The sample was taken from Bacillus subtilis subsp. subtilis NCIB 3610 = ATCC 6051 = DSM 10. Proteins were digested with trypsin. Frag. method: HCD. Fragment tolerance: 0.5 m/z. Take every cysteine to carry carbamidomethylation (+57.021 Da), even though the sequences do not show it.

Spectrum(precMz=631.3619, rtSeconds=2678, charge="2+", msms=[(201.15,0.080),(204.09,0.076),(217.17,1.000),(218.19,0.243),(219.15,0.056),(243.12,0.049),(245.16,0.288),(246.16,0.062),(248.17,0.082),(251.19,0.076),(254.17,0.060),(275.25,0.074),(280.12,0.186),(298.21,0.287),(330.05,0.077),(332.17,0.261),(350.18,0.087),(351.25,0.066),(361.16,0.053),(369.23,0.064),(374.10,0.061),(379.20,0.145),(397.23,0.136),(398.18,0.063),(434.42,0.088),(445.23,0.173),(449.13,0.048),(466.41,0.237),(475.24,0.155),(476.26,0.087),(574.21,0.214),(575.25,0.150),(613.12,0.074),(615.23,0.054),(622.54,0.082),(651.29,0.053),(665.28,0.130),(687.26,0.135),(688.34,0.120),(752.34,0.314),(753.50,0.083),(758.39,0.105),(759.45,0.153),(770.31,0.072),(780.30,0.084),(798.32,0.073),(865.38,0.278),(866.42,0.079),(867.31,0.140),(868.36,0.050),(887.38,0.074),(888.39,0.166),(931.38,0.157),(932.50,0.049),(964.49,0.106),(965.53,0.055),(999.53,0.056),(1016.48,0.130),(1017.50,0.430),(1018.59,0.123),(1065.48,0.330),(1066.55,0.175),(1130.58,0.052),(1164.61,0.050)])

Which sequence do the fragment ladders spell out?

The neutral mass of the precursor (m/z 631.3619, 2+) is 1260.709 Da.

The y series is read from the C-terminus and starts from water plus a proton (19.018):
y2 204.09: +185.07 = tentatively A + N, or G + K/Q, order unknown
y3 275.25: +71.16 = A
y4 332.17: +56.92 = G
y5 445.23: +113.06 = L/I
y7 665.28: +220.05 = tentatively G + Y, order unknown
y8 752.34: +87.06 = S
y9 865.38: +113.04 = L/I
y10 964.49: +99.11 = V
y11 1065.48: +100.99 = T
y12 1164.61: +99.13 = V
Beyond the last y ion, up to the whole peptide (MH+): 97.11 = P

b series | from N-terminus | start H+ (1.007):
b? 298.21: +297.20 = tentatively C(+57.02) + H, order unknown
b? 397.23: +99.02 = V

Partial sequence: PVTVLS<220.05>LGA<185.07>. Mass does not tell L from I, so L stands for either.

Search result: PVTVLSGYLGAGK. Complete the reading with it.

- GY: calculated 220.085, observed 220.05
- GK: calculated 185.116, observed 185.07
Calculated mass 1260.708 Da; observed 1260.709 Da.

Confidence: almost certain, 99%
Peak assignments: 204.09 y2 | 275.25 y3 | 280.12 b3-H2O | 298.21 b3 | 332.17 y4 | 369.23 a4 | 379.20 b4-H2O | 397.23 b4 | 445.23 y5 | 622.54 parent-H2O(2+) | 665.28 y7 | 752.34 y8 | 753.50 y8 13C | 865.38 y9 | 866.42 y9 13C | 964.49 y10 | 965.53 y10 13C | 1065.48 y11 | 1066.55 y11 13C | 1164.61 y12